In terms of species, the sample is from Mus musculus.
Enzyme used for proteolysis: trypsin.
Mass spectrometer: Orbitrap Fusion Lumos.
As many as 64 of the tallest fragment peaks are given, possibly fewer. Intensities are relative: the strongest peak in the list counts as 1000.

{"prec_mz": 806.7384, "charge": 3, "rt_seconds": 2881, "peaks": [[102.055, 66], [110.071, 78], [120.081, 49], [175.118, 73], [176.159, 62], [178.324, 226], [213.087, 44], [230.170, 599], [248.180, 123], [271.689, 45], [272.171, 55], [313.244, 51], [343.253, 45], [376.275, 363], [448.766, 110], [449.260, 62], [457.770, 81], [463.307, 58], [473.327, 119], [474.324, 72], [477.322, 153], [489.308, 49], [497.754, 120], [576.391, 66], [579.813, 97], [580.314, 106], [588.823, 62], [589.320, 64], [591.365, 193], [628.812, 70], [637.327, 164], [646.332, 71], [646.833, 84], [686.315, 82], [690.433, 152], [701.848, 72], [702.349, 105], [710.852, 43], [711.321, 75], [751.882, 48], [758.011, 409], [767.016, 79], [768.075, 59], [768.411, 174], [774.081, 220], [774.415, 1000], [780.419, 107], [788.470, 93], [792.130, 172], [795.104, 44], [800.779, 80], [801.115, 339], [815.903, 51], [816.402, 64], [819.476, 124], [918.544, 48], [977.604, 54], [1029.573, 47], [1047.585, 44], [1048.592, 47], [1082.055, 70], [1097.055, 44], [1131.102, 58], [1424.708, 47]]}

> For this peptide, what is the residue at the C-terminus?
Lysine (K).

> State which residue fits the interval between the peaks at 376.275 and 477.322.
The gap equals 101.047 and corresponds to threonine (T), which has a residue mass of 101.048.

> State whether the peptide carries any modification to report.
The answer is yes: a TMT 6/10/11-plex tag on the N-terminus, phosphorylation on S3 and a TMT 6/10/11-plex tag on K16.

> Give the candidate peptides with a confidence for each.
[TMT6plex]-RRS[Phospho]GLDFDDEVEVNTK[TMT6plex] (99%)

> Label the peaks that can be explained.
230.170 [intact tag]; 376.275 [y1]; 774.081 [precursor-H3PO4+++]; 591.365 [y3]; 637.327 [b9-H3PO4++]; 477.322 [y2]; 690.433 [y4]; 819.476 [y5]; 497.754 [b6++]; 448.766 [b6-H3PO4++]; 580.314 [b8-H3PO4++ isotope]; 702.349 [b10-H3PO4++ isotope]; 579.813 [b8-H3PO4++]; 686.315 [b9++]; 701.848 [b10-H3PO4++]; 102.055 [Imm-E]; 816.402 [b12-H3PO4++ isotope]; 815.903 [b12-H3PO4++]; 120.081 [Imm-F]; 918.544 [y6]; 1029.573 [y7-H2O]; 1048.592 [y7 isotope]; 1424.708 [y10]; 271.689 [b2++]; 1047.585 [y7]

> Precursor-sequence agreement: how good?
Compared with the calculated m/z (806.7404), the error amounts to -2.5 ppm.

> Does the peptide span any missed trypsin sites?
2, located after R1 and R2.